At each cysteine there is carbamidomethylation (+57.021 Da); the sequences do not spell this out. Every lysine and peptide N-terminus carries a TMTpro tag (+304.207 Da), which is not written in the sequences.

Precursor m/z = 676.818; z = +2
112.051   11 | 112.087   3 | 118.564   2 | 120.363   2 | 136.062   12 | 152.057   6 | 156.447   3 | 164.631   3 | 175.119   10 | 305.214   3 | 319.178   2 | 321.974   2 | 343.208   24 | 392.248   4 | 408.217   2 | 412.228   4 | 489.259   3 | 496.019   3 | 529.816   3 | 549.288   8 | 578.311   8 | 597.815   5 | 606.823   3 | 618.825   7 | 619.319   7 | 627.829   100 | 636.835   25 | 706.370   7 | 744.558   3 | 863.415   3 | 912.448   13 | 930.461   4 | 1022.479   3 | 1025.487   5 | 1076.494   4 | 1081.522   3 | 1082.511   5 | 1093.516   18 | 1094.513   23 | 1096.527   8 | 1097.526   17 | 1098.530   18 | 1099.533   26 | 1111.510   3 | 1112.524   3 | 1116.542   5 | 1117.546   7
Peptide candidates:
  SGEQHS(+79.97)PAR [near certain, 99%]
Formula: C46[13C]7H87N16[15N]2O21P; Calculated mass: 1351.6206 Da; Explained intensity: 42%; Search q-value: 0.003; From protein: Coiled-coil domain-containing protein 92 (CCDC92, Q53HC0); Organism: Homo sapiens; Residues the ladder does not order: G2-E3, H5-S6, P7-A8
Peak annotations:
ion	m/z
parent-H3PO4++	627.83
y3	343.21
b6-H3PO4	912.45
y1	175.12
y5-H3PO4	549.29
b3	578.31
b4	706.37
b1	392.25
y4-H3PO4	412.23
tag ion	305.21
y8-H3PO4	863.42
R-NH3 immonium	112.09

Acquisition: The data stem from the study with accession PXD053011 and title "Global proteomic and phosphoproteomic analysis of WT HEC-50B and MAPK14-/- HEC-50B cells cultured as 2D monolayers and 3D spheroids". Source organism: Homo sapiens. Sample conditions: strain: HEC-50B; material: cells; time: 12 days culture; extract: phosphopeptides (Fe-NTA enrichment); mixed conditions: wild type and MAPK14 knockout, 2D monolayer and 3D spheroid; fraction: 1. enzyme=trypsin. Spectra were recorded on Orbitrap Exploris 480 using HCD fragmentation.